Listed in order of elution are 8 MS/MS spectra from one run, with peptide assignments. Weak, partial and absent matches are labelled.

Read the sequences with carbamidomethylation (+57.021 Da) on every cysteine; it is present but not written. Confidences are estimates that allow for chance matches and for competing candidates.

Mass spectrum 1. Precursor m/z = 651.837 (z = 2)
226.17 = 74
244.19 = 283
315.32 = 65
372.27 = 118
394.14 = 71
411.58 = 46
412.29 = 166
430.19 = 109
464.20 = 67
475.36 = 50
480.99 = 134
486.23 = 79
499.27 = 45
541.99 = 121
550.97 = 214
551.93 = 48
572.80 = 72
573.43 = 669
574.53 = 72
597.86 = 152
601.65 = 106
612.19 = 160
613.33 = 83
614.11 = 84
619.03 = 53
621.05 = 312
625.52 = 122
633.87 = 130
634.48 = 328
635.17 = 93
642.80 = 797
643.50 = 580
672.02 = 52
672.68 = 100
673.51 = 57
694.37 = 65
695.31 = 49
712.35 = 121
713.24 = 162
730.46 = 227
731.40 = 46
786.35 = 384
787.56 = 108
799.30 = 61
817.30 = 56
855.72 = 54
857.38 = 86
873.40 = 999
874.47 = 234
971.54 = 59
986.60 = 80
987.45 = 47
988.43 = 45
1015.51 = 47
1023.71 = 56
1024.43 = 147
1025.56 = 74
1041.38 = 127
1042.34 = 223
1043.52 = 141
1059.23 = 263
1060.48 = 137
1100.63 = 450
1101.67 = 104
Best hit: TTGGLSNVSNGAPK
How sure: almost certain, 99%
Other candidates: none
Elemental formula: C53H91N17O21
Explained intensity: 60%
Cleavages seen: 10 of 13
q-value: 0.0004
Termini: one end was not made by the enzyme
Annotated peaks: 226.17 -> y2-18, 244.19 -> y2, 315.32 -> y3, 372.27 -> y4, 412.29 -> b5-18, 430.19 -> b5, 486.23 -> y5, 499.27 -> b6-18, 550.97 -> y12^2+, 573.43 -> y6, 574.53 -> y6 isotope, 601.65 -> y13^2+, 642.80 -> p-18^2+, 712.35 -> b8-18, 713.24 -> b8-17, 730.46 -> b8, 731.40 -> b8 isotope, 786.35 -> y8, 799.30 -> b9-18, 817.30 -> b9, 873.40 -> y9, 874.47 -> y9 isotope, 971.54 -> b11-17, 986.60 -> y10, 987.45 -> y10 isotope, 1041.38 -> b12-18, 1042.34 -> b12-17, 1100.63 -> y12, 1101.67 -> y12 isotope

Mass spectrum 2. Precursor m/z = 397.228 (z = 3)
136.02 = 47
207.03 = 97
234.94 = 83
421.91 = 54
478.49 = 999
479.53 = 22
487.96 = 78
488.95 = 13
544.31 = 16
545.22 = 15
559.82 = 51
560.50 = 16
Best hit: AYIRPGSQIGK
How sure: more likely than not, 75%
Other candidates: none
Annotated peaks: 136.02 -> immonium Y, 207.03 -> a2, 234.94 -> b2, 421.91 -> y8^2+, 478.49 -> y9^2+, 559.82 -> y10^2+

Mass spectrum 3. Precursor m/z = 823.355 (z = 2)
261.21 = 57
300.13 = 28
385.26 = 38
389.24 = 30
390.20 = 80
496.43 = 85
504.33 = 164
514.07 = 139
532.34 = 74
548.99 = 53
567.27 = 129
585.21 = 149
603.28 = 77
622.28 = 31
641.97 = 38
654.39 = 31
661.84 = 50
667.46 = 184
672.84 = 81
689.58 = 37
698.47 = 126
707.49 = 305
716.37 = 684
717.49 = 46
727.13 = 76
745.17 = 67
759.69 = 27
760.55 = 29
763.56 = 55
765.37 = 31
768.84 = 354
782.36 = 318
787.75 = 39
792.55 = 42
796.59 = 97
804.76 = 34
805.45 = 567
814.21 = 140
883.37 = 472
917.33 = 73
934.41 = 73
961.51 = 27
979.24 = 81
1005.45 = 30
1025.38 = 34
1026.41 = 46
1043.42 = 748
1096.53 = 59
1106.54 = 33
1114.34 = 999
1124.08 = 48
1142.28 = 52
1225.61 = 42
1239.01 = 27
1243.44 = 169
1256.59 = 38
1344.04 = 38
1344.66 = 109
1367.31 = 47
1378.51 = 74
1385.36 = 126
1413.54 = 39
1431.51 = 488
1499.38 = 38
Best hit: TISTEACTDYNEGGK
How sure: almost certain, 99%
Other candidates: none
Elemental formula: C66H104N18O29S
Explained intensity: 71%
Cleavages seen: 11 of 14
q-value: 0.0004
Termini: one end was not made by the enzyme
Annotated peaks: 261.21 -> y3, 385.26 -> b4-18, 390.20 -> y4, 504.33 -> y5, 514.07 -> b5-18, 532.34 -> b5, 585.21 -> b6-18, 603.28 -> b6, 622.28 -> y11^2+, 667.46 -> y6, 672.84 -> y12^2+, 707.49 -> y13-18^2+, 716.37 -> y13^2+, 745.17 -> b7-18, 765.37 -> y7-17, 782.36 -> y7, 814.21 -> p-18^2+, 883.37 -> y8, 961.51 -> b9-18, 979.24 -> b9, 1025.38 -> y9-18, 1026.41 -> y9-17, 1043.42 -> y9, 1096.53 -> y10-18, 1114.34 -> y10, 1142.28 -> b10, 1225.61 -> y11-18, 1243.44 -> y11, 1256.59 -> b11, 1344.66 -> y12, 1385.36 -> b12, 1413.54 -> y13-18, 1431.51 -> y13

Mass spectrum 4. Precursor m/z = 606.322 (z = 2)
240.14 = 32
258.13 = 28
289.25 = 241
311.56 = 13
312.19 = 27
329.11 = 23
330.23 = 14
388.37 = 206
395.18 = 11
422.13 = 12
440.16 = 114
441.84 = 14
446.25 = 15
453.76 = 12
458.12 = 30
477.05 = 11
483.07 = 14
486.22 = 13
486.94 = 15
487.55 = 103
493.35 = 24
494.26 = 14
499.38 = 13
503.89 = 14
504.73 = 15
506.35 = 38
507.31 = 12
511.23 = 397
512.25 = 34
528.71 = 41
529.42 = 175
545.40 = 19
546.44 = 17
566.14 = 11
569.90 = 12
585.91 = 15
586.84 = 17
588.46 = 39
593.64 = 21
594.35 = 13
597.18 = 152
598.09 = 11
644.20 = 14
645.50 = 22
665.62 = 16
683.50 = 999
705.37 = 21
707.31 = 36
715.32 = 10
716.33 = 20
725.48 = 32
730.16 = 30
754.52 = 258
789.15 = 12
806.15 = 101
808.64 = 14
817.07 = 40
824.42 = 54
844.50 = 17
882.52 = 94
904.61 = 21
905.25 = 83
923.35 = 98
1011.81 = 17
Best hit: EAEQAPVVVGGR
How sure: almost certain, 99%
Other candidates: none
Elemental formula: C51H86N16O18
Explained intensity: 75%
Cleavages seen: 7 of 11
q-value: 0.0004
Termini: one end was not made by the enzyme
Annotated peaks: 289.25 -> y3, 312.19 -> b3-18, 388.37 -> y4, 440.16 -> b4-18, 458.12 -> b4, 487.55 -> y5, 506.35 -> y10^2+, 511.23 -> b5-18, 529.42 -> b5, 597.18 -> p-18^2+, 683.50 -> y7, 707.31 -> b7-18, 725.48 -> b7, 754.52 -> y8, 824.42 -> b8, 882.52 -> y9, 923.35 -> b9

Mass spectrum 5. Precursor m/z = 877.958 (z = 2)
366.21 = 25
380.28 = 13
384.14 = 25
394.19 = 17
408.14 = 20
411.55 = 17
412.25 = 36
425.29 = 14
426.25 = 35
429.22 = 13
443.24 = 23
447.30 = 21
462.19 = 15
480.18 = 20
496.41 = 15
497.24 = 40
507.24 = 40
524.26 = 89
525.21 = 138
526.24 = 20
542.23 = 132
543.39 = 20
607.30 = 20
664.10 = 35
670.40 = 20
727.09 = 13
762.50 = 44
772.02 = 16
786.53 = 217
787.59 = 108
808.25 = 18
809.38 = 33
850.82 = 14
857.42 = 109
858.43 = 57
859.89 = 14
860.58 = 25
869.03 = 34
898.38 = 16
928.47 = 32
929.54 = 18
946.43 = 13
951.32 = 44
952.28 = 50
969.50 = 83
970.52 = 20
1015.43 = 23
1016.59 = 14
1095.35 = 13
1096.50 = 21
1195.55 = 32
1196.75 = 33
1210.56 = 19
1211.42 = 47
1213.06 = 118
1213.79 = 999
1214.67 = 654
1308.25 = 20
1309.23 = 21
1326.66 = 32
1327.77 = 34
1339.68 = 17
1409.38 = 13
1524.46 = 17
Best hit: VNGSAIPTSAAPEITNGR
How sure: almost certain, 99%
Other candidates: none
Elemental formula: C73H123N23O27
Explained intensity: 73%
Cleavages seen: 7 of 17
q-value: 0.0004
Termini: one end was not made by the enzyme
Annotated peaks: 412.25 -> b5-17, 447.30 -> y4, 524.26 -> b6-18, 525.21 -> b6-17, 526.24 -> b6-17 isotope, 542.23 -> b6, 543.39 -> b6 isotope, 607.30 -> y12^2+, 786.53 -> y7, 787.59 -> y7 isotope, 809.38 -> b9-18, 857.42 -> y8, 858.43 -> y8 isotope, 869.03 -> p-18^2+, 928.47 -> y9, 929.54 -> y9 isotope, 969.50 -> b11, 970.52 -> b11 isotope, 1015.43 -> y10, 1016.59 -> y10 isotope, 1213.79 -> y12, 1214.67 -> y12 isotope, 1326.66 -> y13

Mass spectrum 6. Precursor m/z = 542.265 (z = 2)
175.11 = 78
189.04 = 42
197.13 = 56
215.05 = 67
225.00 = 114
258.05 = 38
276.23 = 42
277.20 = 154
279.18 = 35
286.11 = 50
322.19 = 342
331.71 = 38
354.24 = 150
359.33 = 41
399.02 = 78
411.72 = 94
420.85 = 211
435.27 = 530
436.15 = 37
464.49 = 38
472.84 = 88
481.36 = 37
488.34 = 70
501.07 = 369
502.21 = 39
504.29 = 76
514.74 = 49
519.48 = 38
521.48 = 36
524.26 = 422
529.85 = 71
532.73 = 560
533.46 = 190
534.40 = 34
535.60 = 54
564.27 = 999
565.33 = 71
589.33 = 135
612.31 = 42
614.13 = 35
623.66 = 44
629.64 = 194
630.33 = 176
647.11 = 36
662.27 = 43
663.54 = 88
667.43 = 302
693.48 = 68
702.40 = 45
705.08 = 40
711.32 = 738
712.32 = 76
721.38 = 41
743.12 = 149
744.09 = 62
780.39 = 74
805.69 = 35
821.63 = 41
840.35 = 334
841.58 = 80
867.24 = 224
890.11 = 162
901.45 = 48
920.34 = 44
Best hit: EIEFEIM[+15.9949]R at M+1
How sure: almost certain, 99%
Other candidates: none
Elemental formula: C47H75N11O16S
Explained intensity: 52%
Cleavages seen: 6 of 7
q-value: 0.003
Annotated peaks: 175.11 -> y1, 215.05 -> a2, 225.00 -> b2-18, 322.19 -> y2, 354.24 -> b3-18, 411.72 -> y6-18^2+, 420.85 -> y6^2+, 435.27 -> y3, 436.15 -> y3 isotope, 532.73 -> p-18^2+, 564.27 -> y4, 565.33 -> y4 isotope, 630.33 -> b5-18, 711.32 -> y5, 712.32 -> y5 isotope, 840.35 -> y6

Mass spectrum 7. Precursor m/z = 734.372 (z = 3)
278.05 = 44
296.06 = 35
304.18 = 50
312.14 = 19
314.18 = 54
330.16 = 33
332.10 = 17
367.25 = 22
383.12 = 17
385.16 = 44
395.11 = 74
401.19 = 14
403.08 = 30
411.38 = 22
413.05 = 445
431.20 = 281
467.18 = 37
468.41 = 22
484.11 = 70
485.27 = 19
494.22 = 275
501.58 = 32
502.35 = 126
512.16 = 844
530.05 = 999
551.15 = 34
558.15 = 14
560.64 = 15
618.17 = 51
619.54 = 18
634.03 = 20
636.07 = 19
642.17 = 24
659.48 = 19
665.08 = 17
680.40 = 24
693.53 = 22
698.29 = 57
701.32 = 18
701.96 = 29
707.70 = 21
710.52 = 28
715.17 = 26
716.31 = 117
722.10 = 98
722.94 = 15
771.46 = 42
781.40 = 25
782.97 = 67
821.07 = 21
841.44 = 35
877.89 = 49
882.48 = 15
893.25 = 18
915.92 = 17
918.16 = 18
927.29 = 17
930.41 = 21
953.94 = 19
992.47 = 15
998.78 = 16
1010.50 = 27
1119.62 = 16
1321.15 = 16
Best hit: FTVTNADGLTVAGATYVNNSGK at M+1
How sure: highly likely, 90%
Other candidates: none
Elemental formula: C95H150N26O34
Explained intensity: 14%
Cleavages seen: 5 of 21
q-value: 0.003
Annotated peaks: 330.16 -> b3-18, 431.20 -> b4-18, 502.35 -> y5-17, 618.17 -> y6, 710.52 -> b15^2+, 781.40 -> y7, 782.97 -> b16-18^2+, 841.44 -> b17^2+, 1010.50 -> y10, 1119.62 -> b11

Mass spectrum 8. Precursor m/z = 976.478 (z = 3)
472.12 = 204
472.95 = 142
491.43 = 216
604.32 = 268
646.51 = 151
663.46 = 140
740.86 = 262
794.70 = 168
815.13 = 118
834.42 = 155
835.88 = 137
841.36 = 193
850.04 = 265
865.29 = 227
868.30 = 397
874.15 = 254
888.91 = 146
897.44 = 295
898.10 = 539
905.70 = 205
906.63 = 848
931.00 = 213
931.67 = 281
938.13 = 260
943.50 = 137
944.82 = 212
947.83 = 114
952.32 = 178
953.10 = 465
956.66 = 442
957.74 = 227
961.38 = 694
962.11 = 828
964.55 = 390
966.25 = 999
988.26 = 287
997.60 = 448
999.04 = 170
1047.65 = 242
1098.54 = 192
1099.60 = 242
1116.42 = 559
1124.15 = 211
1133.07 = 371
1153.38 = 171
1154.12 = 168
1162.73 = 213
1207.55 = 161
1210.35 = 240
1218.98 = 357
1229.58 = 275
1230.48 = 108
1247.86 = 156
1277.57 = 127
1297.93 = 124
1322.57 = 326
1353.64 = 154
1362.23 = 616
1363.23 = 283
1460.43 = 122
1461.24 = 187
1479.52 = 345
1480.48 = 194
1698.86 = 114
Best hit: GHIQNIGNYPLDGTW[+31.9898]IQGPTELGTEGK
How sure: highly likely, 90%
Other candidates: none
Elemental formula: C128H195N35O44
Explained intensity: 49%
Cleavages seen: 13 of 26
Annotated peaks: 491.43 -> y5, 604.32 -> y6, 663.46 -> b6, 740.86 -> b14^2+, 834.42 -> y8 or b8, 850.04 -> b15^2+, 897.44 -> b16-18^2+, 906.63 -> b16^2+, 931.67 -> y9, 961.38 -> b17-18^2+, 966.25 -> y18^2+, 988.26 -> y10, 997.60 -> b9, 999.04 -> b18^2+, 1047.65 -> y19^2+ or b19^2+, 1116.42 -> y11, 1124.15 -> y21-18^2+, 1133.07 -> y21^2+, 1162.73 -> b21^2+, 1207.55 -> b11, 1218.98 -> b22^2+, 1229.58 -> y12, 1230.48 -> y12 isotope, 1247.86 -> b23^2+, 1297.93 -> b24^2+, 1322.57 -> b12, 1353.64 -> b25-18^2+, 1698.86 -> b15

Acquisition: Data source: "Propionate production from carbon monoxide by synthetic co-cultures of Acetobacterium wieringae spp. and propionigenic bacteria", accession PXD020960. The study's record names Acetobacterium wieringae and Anaerotignum neopropionicum DSM 3847. The proteins had been digested by trypsin. MS2 spectra: CID, acquired on LTQ Orbitrap. MS2 resolution: low (0.5 m/z tolerance).